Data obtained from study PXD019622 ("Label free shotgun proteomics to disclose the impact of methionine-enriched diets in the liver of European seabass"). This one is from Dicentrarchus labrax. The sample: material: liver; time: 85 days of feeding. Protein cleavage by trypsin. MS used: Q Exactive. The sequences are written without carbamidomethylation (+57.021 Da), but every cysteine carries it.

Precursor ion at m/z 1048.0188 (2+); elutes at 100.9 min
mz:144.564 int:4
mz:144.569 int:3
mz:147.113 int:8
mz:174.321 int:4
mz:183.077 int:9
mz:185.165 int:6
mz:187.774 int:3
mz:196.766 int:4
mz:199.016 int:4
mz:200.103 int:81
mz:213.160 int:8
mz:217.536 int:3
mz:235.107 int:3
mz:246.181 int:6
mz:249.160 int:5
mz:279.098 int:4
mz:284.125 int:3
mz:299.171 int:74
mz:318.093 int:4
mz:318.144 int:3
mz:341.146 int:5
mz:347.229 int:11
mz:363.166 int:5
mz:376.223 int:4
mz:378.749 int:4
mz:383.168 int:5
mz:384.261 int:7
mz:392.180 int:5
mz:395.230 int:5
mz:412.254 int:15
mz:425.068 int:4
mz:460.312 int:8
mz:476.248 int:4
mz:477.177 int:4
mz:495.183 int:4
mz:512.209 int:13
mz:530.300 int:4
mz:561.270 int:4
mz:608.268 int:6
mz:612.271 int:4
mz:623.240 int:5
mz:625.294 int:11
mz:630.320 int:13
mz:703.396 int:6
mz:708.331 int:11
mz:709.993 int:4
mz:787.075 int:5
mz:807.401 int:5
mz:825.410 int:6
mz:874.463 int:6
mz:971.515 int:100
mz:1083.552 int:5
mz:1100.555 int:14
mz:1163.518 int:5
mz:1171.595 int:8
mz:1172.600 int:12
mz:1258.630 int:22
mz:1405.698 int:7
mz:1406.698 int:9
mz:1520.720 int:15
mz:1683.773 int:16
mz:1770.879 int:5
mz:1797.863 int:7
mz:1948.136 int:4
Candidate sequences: {"AQVLYDFSAEPGNNELTVK": 0.99}
Modifications: none
Elemental formula: C93H143N23O32
Calculated monoisotopic mass: 2094.0269 Da
Error: -1.9 ppm
Backbone bonds with an ion: 15 of 18
Neutral mass: 2094.023 Da
Residues the ladder does not order: A1-Q2, G12-N13, N14-E15
Explained peaks:
147.113  y1
183.077  b2-NH3
185.165  VL-CO internal
200.103  b2
213.160  VL internal
235.107  FS internal
246.181  y2
279.098  YD internal
284.125  EPG internal
299.171  b3
347.229  y3
376.223  VLY internal
383.168  PGNN internal
384.261  a4
392.180  LYD internal
395.230  b4-NH3
412.254  b4
460.312  y4
512.209  PGNNE internal
625.294  PGNNEL internal
703.396  y6
874.463  y8
971.515  y9
1100.555  y10
1171.595  y11
1172.600  y11 iso1
1258.630  y12
1405.698  y13
1406.698  y13 iso1
1520.720  y14
1683.773  y15